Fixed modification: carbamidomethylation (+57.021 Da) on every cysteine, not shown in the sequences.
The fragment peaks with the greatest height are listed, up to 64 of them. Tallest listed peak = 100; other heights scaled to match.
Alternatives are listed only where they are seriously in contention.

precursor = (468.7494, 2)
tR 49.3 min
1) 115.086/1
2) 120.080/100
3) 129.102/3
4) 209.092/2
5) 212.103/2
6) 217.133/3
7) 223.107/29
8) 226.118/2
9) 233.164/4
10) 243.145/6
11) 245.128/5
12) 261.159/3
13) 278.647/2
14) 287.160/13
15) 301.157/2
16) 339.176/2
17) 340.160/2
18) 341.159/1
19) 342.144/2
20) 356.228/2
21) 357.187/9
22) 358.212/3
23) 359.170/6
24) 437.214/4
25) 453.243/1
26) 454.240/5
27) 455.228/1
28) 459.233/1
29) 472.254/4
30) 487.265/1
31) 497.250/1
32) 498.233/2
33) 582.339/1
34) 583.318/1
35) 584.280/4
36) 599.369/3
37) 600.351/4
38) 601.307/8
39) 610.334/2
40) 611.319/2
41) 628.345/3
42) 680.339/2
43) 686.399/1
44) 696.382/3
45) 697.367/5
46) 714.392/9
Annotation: 223.107 -> y2 +FG; 243.145 -> b2 +NK; 357.187 -> b3 +N; 454.240 -> b4 +P; 601.307 -> b5 +F; 301.157 -> b5^2; 714.392 -> b6 +L; 226.118 -> b2-NH3; 339.176 -> b3-H2O; 340.160 -> b3-NH3; 437.214 -> b4-NH3; 584.280 -> b5-NH3; 696.382 -> b6-H2O; 697.367 -> b6-NH3; 686.399 -> a6; 212.103 -> internal NP; 217.133 -> internal PF-CO; 233.164 -> internal FL-CO; 245.128 -> internal PF; 261.159 -> internal FL; 358.212 -> internal PFL; 359.170 -> internal NPF; 472.254 -> internal NPFL; 487.265 -> internal KNPF; 120.080 -> Imm-F
Peptide: NKNPFLFG
Est. probability: 98%
Mods: none; Formula: C45H65N11O11; Monoisotopic mass: 935.4865 Da; Precursor mass error: -2.4 ppm; Intensity explained: 81%; Cleavages seen: 5 of 7; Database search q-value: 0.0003; Observed mass: 935.484 Da

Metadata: Sample details: organism: Glycine max; material: soybean protein isolate; extract: alkaline extraction, acid precipitation, soluble at pH 7.2, ultrafiltration 3 kDa. Digestion of the proteins employed trypsin. MS instrument: Orbitrap Exploris 480 | fragmentation: HCD.